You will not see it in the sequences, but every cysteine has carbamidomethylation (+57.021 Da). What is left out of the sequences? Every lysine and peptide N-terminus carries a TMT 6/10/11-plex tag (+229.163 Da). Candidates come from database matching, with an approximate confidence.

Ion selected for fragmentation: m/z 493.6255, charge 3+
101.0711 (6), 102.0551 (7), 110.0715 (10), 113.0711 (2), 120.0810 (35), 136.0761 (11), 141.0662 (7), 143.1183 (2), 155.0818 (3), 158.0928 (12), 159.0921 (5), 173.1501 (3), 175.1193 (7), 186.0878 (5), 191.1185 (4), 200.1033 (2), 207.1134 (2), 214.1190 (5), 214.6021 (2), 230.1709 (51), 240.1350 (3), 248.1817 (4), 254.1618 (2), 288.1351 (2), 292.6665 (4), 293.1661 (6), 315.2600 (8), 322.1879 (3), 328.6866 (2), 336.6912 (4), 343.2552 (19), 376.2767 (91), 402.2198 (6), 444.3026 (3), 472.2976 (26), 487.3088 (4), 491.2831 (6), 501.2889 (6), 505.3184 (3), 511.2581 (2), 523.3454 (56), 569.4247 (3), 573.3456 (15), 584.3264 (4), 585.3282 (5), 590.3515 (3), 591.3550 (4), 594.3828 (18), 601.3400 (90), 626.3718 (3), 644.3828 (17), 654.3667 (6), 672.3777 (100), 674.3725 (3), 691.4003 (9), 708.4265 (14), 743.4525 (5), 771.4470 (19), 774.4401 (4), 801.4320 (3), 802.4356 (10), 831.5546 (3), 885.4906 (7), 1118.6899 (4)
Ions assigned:
y1 +K 376.2767
y2 +F 523.3454
y3 +A 594.3828
y4 +N 708.4265
b1 +I 343.2552
b2 +E 472.2976
b3 +E 601.3400
b4 +A 672.3777
b5 +V 771.4470
b6 +N 885.4906
y4-NH3 691.4003
b4-H2O 654.3667
a1 315.2600
a2 444.3026
a3 573.3456
a4 644.3828
a5 743.4525
internal-NA-CO 158.0928
internal-NA 186.0878
internal-VN 214.1190
immonium E 102.0551
immonium F 120.0810
whole tag 230.1709
Possible identities:
1. IEEAVNAFK (near certain)
Modified residues: only the fixed ones; Explained intensity: 78%; Cleavages seen: 8 of 8; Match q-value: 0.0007; From protein: Aspartyl/asparaginyl beta-hydroxylase (ASPH, Q12797); Position in protein: 357-365; Observed mass: 1477.855 Da; Order not shown by the fragments: none

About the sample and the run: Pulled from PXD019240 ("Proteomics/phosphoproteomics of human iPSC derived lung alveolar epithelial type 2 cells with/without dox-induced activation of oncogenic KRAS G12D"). Species of origin: Homo sapiens. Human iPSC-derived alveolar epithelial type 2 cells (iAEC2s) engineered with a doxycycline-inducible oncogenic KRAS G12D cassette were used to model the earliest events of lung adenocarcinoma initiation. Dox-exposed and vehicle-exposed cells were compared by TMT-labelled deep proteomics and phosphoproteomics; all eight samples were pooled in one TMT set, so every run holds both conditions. The protease here was trypsin. The data come from Q Exactive HF-X. The peak lists were processed by MaxQuant, which moves fragments of known charge to their 1+ m/z.